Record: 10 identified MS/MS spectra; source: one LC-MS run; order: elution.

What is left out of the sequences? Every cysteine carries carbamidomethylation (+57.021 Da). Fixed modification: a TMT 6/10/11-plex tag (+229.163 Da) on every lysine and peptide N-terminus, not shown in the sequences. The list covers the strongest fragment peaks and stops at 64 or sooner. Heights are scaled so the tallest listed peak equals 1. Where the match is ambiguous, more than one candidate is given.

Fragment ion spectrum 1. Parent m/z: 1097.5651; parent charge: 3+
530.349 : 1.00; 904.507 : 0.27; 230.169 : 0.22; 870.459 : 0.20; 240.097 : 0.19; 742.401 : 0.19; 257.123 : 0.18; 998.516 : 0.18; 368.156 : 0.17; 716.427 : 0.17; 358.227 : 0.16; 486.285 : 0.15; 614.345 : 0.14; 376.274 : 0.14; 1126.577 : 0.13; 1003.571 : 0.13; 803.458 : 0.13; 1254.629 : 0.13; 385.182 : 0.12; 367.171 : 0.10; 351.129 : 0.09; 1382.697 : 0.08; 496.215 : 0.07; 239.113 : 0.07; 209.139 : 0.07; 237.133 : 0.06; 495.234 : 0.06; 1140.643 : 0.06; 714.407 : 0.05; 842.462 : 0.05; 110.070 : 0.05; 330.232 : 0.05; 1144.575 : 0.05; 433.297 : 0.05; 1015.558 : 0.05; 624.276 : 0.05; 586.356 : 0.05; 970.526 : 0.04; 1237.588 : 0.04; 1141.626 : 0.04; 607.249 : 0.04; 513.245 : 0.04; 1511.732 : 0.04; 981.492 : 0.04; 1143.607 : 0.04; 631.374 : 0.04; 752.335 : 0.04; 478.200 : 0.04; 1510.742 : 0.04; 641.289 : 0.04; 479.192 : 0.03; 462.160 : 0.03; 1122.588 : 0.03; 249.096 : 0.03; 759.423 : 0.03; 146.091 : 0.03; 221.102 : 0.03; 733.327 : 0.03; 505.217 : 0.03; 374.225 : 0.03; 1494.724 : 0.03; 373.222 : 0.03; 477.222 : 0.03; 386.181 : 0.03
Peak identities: [(376.274, "y(1)"), (433.297, "y(2)"), (530.349, "y(3)"), (716.427, "y(4)"), (803.458, "y(5)"), (904.507, "y(6)"), (1003.571, "y(7)"), (358.227, "b(1)"), (486.285, "b(2)"), (614.345, "b(3)"), (742.401, "b(4)"), (870.459, "b(5)"), (998.516, "b(6)"), (1126.577, "b(7)"), (1254.629, "b(8)"), (1382.697, "b(9)"), (1510.742, "b(10)"), (981.492, "b(6)-NH3"), (330.232, "a(1)"), (714.407, "a(4)"), (842.462, "a(5)"), (970.526, "a(6)"), (209.139, "int HV-CO"), (237.133, "int HV"), (257.123, "int QQ"), (385.182, "int QQQ"), (110.070, "imm(H)"), (230.169, "intact tag")]
Assignment: QQQQQQQQQQQQQQQHVTSWPGK [0.99]
Elemental formula: C133[13C]8H222N44[15N]2O45; Error: +0.9 ppm; Observed mass: 3289.673 Da; Stretches of unproven order: Q11-H16

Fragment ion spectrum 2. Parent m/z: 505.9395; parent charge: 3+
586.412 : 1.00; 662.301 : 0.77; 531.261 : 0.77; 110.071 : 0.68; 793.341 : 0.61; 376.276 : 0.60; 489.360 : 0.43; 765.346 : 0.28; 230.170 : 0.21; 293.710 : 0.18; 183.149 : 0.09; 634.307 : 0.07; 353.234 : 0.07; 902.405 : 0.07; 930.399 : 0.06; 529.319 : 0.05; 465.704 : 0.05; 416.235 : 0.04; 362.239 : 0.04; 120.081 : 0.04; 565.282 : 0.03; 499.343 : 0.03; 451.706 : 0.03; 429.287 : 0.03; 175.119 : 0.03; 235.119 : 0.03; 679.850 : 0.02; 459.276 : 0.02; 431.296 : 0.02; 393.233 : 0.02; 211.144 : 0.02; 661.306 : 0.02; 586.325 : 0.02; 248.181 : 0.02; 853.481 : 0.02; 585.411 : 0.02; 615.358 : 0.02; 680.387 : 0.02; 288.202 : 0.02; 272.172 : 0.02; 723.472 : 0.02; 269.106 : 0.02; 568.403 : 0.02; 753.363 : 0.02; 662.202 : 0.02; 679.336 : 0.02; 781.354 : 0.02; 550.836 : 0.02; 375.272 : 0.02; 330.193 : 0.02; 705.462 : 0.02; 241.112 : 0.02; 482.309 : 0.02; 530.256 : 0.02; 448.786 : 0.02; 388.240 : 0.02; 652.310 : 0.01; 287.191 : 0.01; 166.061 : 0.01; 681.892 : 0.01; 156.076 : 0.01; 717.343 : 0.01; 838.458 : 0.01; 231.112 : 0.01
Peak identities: [(376.276, "y(1)"), (489.360, "y(2)"), (586.412, "y(3)"), (293.710, "y(3)^2+"), (723.472, "y(4)"), (362.239, "y(4)^2+"), (287.191, "b(1)"), (416.235, "b(2)"), (531.261, "b(3)"), (662.301, "b(4)"), (793.341, "b(5)"), (930.399, "b(6)"), (465.704, "b(6)^2+"), (568.403, "y(3)-H2O"), (705.462, "y(4)-H2O"), (388.240, "a(2)"), (634.307, "a(4)"), (765.346, "a(5)"), (902.405, "a(6)"), (183.149, "int PL-CO"), (211.144, "int PL"), (235.119, "int HP"), (241.112, "int MH-CO"), (269.106, "int MH"), (110.071, "imm(H)"), (230.170, "intact tag")]
Assignment: GEDMMHPLK [0.99]
Elemental formula: C60[13C]8H112N14[15N]2O18S2; Error: -1.6 ppm; Observed mass: 1514.797 Da; Stretches of unproven order: none

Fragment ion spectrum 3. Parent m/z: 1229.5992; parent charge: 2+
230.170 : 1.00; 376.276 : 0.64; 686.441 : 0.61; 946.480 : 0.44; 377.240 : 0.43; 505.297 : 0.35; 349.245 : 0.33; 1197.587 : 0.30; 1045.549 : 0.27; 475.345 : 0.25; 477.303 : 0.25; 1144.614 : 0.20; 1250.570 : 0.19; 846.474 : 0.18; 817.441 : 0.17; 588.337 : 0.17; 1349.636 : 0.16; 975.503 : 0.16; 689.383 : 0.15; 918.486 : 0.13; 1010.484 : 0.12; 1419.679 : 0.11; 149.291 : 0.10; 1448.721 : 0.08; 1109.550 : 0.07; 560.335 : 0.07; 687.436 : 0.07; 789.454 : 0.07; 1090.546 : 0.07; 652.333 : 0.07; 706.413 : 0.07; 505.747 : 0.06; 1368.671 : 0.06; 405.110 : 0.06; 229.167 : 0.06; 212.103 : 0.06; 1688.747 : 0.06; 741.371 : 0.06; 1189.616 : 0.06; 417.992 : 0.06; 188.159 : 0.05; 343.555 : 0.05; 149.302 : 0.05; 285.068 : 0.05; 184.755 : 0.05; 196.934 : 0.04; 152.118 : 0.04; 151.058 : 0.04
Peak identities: [(376.276, "y(1)"), (475.345, "y(2)"), (686.441, "y(4)"), (846.474, "y(5)"), (975.503, "y(6)"), (1090.546, "y(7)"), (1250.570, "y(8)"), (1349.636, "y(9)"), (1448.721, "y(10)"), (377.240, "b(1)"), (505.297, "b(2)"), (652.333, "b(3)"), (1010.484, "b(6)"), (1109.550, "b(7)"), (588.337, "b(3)-CH4SO"), (689.383, "b(4)-CH4SO"), (817.441, "b(5)-CH4SO"), (946.480, "b(6)-CH4SO"), (1045.549, "b(7)-CH4SO"), (1419.679, "b(10)-CH4SO"), (349.245, "a(1)"), (477.303, "a(2)"), (212.103, "int PN"), (405.110, "int CDE"), (230.170, "intact tag")]
Assignment: FQM[Oxidation]TQEVVCDECPNVK [0.99]
Elemental formula: C98[13C]8H170N24[15N]2O34S3; Error: +3.8 ppm; Observed mass: 2457.184 Da; Stretches of unproven order: T4-E6, P13-N14

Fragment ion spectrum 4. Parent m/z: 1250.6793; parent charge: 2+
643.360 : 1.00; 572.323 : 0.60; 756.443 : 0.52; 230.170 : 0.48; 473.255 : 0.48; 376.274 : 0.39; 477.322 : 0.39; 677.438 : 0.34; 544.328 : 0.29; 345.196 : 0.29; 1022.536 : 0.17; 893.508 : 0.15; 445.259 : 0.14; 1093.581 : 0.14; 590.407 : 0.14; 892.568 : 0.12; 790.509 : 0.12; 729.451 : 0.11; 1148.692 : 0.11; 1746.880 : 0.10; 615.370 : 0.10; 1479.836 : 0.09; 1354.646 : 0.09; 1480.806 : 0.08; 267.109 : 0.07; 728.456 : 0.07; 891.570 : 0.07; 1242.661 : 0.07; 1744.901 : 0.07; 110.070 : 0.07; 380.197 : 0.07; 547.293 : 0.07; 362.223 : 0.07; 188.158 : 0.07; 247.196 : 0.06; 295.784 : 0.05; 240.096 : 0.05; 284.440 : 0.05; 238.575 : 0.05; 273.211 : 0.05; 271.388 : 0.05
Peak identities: [(376.274, "y(1)"), (477.322, "y(2)"), (590.407, "y(3)"), (677.438, "y(4)"), (891.570, "y(6)"), (1744.901, "y(13)"), (345.196, "b(1)"), (473.255, "b(2)"), (572.323, "b(3)"), (643.360, "b(4)"), (756.443, "b(5)"), (893.508, "b(6)"), (1022.536, "b(7)"), (1093.581, "b(8)"), (445.259, "a(2)"), (544.328, "a(3)"), (267.109, "int HE"), (110.070, "imm(H)"), (230.170, "intact tag")]
Assignment: DQVAIHEAMEQQTISITK [0.99]
Elemental formula: C102[13C]8H184N26[15N]2O35S; Error: +1.3 ppm; Observed mass: 2499.344 Da; Stretches of unproven order: M9-Q12, T13-I14

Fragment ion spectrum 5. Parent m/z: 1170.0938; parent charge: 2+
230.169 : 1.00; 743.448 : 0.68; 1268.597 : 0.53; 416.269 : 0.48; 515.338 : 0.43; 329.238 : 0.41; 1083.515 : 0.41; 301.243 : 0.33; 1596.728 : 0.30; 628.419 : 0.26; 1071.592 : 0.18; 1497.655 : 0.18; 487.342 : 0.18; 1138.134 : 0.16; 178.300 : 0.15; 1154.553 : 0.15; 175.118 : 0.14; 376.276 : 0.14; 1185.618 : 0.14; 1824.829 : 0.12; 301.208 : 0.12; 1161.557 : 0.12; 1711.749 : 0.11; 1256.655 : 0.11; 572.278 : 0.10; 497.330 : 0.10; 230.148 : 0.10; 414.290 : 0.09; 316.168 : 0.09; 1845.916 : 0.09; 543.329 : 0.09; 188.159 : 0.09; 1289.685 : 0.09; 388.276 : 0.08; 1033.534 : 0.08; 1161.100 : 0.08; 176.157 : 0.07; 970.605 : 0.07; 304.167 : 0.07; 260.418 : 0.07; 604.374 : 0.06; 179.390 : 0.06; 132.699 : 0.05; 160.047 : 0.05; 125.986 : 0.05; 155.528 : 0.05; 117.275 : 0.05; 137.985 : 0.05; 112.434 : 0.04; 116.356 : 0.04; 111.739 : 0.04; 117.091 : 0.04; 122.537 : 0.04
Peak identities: [(175.118, "y(1)"), (1083.515, "y(9)"), (1154.553, "y(10)"), (1268.597, "y(11)"), (1497.655, "y(13)"), (1596.728, "y(14)"), (1711.749, "y(15)"), (1824.829, "y(16)"), (329.238, "b(1)"), (416.269, "b(2)"), (515.338, "b(3)"), (628.419, "b(4)"), (743.448, "b(5)"), (1071.592, "b(8)"), (1185.618, "b(9)"), (1256.655, "b(10)"), (497.330, "b(3)-H2O"), (301.243, "a(1)"), (388.276, "a(2)"), (487.342, "a(3)"), (1161.100, "precursor-H2O^2+"), (1161.557, "precursor-NH3^2+"), (572.278, "int PAFQQ"), (230.169, "intact tag")]
Assignment: VSVLDVNDNAPAFQQSSYR [0.99]
Elemental formula: C99[13C]4H160N27[15N]O34; Error: -1.1 ppm; Observed mass: 2338.173 Da; Stretches of unproven order: N7-D8, P11-Y18

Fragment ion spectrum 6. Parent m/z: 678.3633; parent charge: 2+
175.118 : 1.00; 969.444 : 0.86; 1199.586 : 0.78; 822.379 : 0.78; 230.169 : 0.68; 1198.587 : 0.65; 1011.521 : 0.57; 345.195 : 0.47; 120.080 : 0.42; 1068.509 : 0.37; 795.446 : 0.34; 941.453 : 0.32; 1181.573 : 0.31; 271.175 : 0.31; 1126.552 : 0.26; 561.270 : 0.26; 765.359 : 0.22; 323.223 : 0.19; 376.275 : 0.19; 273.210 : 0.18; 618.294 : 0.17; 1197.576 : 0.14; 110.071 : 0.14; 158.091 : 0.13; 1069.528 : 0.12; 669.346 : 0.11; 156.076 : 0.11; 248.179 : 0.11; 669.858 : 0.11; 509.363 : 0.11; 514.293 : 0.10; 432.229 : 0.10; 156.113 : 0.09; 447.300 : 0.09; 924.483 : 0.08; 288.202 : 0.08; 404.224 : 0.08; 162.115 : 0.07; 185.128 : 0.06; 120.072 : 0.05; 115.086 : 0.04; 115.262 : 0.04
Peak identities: [(175.118, "y(1)"), (288.202, "y(2)"), (795.446, "y(7)"), (924.483, "y(8)"), (1011.521, "y(9)"), (345.195, "b(1)"), (432.229, "b(2)"), (561.270, "b(3)"), (618.294, "b(4)"), (765.359, "b(5)"), (822.379, "b(6)"), (969.444, "b(7)"), (1068.509, "b(8)"), (158.091, "y(1)-NH3"), (271.175, "y(2)-NH3"), (941.453, "a(7)"), (669.346, "precursor-H2O^2+"), (120.080, "imm(F)"), (230.169, "intact tag")]
Assignment: DSEGFGFVLR [0.99]
Elemental formula: C59[13C]4H95N14[15N]O18; Error: +2.7 ppm; Observed mass: 1354.712 Da; Stretches of unproven order: none

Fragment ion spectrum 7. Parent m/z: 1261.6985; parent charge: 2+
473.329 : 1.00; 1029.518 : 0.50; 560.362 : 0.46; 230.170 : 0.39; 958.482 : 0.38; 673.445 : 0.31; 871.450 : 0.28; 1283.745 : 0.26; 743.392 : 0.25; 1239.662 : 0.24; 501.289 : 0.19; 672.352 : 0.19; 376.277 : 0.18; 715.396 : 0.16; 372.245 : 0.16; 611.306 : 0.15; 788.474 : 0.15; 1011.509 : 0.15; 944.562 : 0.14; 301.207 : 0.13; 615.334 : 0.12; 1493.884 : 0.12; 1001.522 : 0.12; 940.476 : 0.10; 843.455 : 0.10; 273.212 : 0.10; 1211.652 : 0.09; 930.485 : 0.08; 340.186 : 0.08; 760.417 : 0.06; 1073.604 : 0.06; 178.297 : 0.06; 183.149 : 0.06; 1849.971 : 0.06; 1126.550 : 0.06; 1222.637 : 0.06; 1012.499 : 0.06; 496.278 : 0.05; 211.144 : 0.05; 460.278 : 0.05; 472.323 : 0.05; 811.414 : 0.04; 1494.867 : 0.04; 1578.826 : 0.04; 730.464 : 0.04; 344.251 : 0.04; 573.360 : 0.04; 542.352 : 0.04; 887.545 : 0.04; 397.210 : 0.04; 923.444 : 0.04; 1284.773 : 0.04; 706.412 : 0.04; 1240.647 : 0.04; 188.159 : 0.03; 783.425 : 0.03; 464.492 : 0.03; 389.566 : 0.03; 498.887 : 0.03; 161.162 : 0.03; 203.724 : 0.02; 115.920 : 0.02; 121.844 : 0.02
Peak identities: [(376.277, "y(1)"), (473.329, "y(2)"), (560.362, "y(3)"), (673.445, "y(4)"), (788.474, "y(5)"), (887.545, "y(6)"), (944.562, "y(7)"), (1073.604, "y(8)"), (1283.745, "y(10)"), (1493.884, "y(12)"), (301.207, "b(1)"), (372.245, "b(2)"), (501.289, "b(3)"), (615.334, "b(4)"), (672.352, "b(5)"), (743.392, "b(6)"), (871.450, "b(7)"), (958.482, "b(8)"), (1029.518, "b(9)"), (1239.662, "b(11)"), (1578.826, "b(14)"), (1849.971, "b(17)"), (542.352, "y(3)-H2O"), (940.476, "b(8)-H2O"), (1011.509, "b(9)-H2O"), (1012.499, "b(9)-NH3"), (1222.637, "b(11)-NH3"), (273.212, "a(1)"), (344.251, "a(2)"), (715.396, "a(6)"), (843.455, "a(7)"), (930.485, "a(8)"), (1001.522, "a(9)"), (183.149, "int PL-CO"), (211.144, "int PL"), (340.186, "int PLE"), (397.210, "int PLEG"), (496.278, "int PLEGV"), (611.306, "int PLEGVD"), (230.170, "intact tag")]
Assignment: AAENGAQSAPLPLEGVDISPK [0.99]
Elemental formula: C105[13C]8H186N26[15N]2O36; Error: +1.2 ppm; Observed mass: 2521.382 Da; Stretches of unproven order: P10-L11, P12-L13

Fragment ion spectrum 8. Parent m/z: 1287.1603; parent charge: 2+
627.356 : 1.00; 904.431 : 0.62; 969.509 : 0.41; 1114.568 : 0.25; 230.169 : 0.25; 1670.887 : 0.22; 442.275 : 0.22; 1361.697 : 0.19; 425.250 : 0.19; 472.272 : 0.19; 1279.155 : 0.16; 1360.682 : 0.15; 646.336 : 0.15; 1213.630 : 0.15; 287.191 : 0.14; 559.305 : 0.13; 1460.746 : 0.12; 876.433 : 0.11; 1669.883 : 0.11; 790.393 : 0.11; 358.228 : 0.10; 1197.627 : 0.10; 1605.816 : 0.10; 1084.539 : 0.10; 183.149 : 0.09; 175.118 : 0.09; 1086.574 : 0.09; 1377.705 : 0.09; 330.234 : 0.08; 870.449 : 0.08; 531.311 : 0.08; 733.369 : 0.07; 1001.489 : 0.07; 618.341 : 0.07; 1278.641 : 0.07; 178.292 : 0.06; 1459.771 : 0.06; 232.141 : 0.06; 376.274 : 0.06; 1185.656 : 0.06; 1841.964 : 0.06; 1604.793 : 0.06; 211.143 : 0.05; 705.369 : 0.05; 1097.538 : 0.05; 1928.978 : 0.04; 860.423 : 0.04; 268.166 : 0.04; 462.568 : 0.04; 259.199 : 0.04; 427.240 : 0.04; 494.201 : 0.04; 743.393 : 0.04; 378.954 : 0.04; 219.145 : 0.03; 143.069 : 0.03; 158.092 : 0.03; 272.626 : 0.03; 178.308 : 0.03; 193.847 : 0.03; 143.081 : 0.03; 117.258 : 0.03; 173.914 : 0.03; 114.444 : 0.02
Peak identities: [(175.118, "y(1)"), (232.141, "y(2)"), (442.275, "y(4)"), (627.356, "y(6)"), (870.449, "y(9)"), (969.509, "y(10)"), (1084.539, "y(11)"), (1197.627, "y(12)"), (1360.682, "y(13)"), (1459.771, "y(14)"), (1669.883, "y(16)"), (287.191, "b(1)"), (358.228, "b(2)"), (472.272, "b(3)"), (559.305, "b(4)"), (646.336, "b(5)"), (733.369, "b(6)"), (790.393, "b(7)"), (904.431, "b(8)"), (1001.489, "b(9)"), (1114.568, "b(10)"), (1213.630, "b(11)"), (1604.793, "b(14)"), (158.092, "y(1)-NH3"), (425.250, "y(4)-NH3"), (1097.538, "b(10)-NH3"), (1928.978, "b(18)-H2O"), (259.199, "a(1)"), (330.234, "a(2)"), (531.311, "a(4)"), (618.341, "a(5)"), (705.369, "a(6)"), (876.433, "a(8)"), (1086.574, "a(10)"), (1278.641, "precursor-NH3^2+"), (183.149, "int PL-CO"), (211.143, "int PL"), (268.166, "int PLG"), (230.169, "intact tag")]
Assignment: GANSSSGNPLVYLDVGADGQPLGR [0.99]
Elemental formula: C107[13C]4H178N31[15N]O38; Error: -0.9 ppm; Observed mass: 2572.306 Da; Stretches of unproven order: G16-D18, G19-Q20, P21-L22

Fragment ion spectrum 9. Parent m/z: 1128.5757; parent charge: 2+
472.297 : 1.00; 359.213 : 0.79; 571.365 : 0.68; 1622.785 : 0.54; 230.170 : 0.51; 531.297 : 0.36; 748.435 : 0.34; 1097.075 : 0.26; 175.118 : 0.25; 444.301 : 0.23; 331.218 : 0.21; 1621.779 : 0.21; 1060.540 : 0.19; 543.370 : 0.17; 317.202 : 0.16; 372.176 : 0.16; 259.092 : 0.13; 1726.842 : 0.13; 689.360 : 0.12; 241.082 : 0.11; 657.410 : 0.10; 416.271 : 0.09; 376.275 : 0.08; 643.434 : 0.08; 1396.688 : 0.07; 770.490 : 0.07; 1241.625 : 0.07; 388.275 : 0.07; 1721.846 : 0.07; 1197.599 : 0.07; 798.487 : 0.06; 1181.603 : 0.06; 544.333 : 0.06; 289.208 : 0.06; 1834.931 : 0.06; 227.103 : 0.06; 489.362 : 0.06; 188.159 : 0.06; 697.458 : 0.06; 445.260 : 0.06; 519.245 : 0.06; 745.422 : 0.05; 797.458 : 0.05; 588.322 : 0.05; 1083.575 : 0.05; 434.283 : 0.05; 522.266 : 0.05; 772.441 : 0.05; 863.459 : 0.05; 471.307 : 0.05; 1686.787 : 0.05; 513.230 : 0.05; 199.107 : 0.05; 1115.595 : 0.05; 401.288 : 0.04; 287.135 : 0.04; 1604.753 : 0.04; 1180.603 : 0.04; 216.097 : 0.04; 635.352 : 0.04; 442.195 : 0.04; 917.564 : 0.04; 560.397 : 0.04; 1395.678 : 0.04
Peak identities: [(175.118, "y(1)"), (522.266, "y(4)"), (635.352, "y(5)"), (748.435, "y(6)"), (863.459, "y(7)"), (359.213, "b(1)"), (472.297, "b(2)"), (571.365, "b(3)"), (797.458, "b(5)"), (1083.575, "b(8)"), (1621.779, "b(12)"), (287.135, "y(2)-NH3"), (1180.603, "y(10)-CH4SO"), (1395.678, "y(12)-CH4SO"), (1604.753, "b(12)-NH3"), (331.218, "a(1)"), (444.301, "a(2)"), (543.370, "a(3)"), (199.107, "int PE-CO"), (216.097, "int SQ"), (227.103, "int PE"), (442.195, "int PESQ"), (513.230, "int PESQA"), (230.170, "intact tag")]
Assignment: ELVPESQAYM[Oxidation]DLLAFER [0.99]
Elemental formula: C98[13C]4H159N22[15N]O32S; Error: +1.0 ppm; Observed mass: 2255.137 Da; Stretches of unproven order: P4-E5, S6-A8, Y9-M10, A14-E16

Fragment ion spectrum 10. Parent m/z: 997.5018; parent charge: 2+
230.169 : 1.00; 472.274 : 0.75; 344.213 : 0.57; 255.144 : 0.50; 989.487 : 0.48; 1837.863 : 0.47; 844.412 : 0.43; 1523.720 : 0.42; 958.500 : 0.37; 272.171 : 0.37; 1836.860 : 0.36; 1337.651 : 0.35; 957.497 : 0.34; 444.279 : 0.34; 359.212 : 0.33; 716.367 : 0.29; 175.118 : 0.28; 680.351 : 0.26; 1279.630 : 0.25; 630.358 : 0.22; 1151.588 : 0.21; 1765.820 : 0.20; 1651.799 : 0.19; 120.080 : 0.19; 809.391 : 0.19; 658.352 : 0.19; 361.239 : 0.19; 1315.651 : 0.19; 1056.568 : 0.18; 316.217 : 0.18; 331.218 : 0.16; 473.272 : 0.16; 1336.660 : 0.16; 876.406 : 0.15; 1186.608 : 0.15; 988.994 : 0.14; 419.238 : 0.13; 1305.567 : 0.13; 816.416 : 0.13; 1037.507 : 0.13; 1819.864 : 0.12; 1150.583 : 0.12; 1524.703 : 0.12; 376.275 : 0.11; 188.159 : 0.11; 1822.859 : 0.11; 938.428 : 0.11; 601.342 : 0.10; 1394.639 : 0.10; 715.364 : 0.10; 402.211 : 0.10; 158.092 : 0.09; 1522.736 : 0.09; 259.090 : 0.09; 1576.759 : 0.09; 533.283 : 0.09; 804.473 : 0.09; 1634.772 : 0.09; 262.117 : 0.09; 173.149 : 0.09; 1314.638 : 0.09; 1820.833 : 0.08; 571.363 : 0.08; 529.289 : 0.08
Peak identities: [(175.118, "y(1)"), (272.171, "y(2)"), (419.238, "y(3)"), (533.283, "y(4)"), (680.351, "y(5)"), (809.391, "y(6)"), (938.428, "y(7)"), (1037.507, "y(8)"), (1150.583, "y(9)"), (1279.630, "y(10)"), (1336.660, "y(11)"), (1522.736, "y(12)"), (344.213, "b(1)"), (472.274, "b(2)"), (658.352, "b(3)"), (715.364, "b(4)"), (844.412, "b(5)"), (957.497, "b(6)"), (1056.568, "b(7)"), (1314.638, "b(9)"), (1819.864, "b(13)"), (158.092, "y(1)-NH3"), (255.144, "y(2)-NH3"), (402.211, "y(3)-NH3"), (316.217, "a(1)"), (444.279, "a(2)"), (630.358, "a(3)"), (816.416, "a(5)"), (988.994, "precursor-NH3^2+"), (259.090, "int EE"), (262.117, "int FN"), (120.080, "imm(F)"), (230.169, "intact tag"), (958.500, "b(6) isotope")]
Assignment: NQWGEIVEEFNFPR [0.99]
Elemental formula: C89[13C]4H133N22[15N]O26; Error: -0.3 ppm; Observed mass: 1992.989 Da; Stretches of unproven order: none

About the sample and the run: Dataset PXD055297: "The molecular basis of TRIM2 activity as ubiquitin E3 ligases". Species in the dataset: Homo sapiens and Mus musculus. Experimental condition: method: TMT isobaric labelling, high pH reversed-phase fractionation, nanoLC-MS/MS DDA; fraction: fraction 11. The proteins underwent trypsin digestion. Fragmentation: HCD.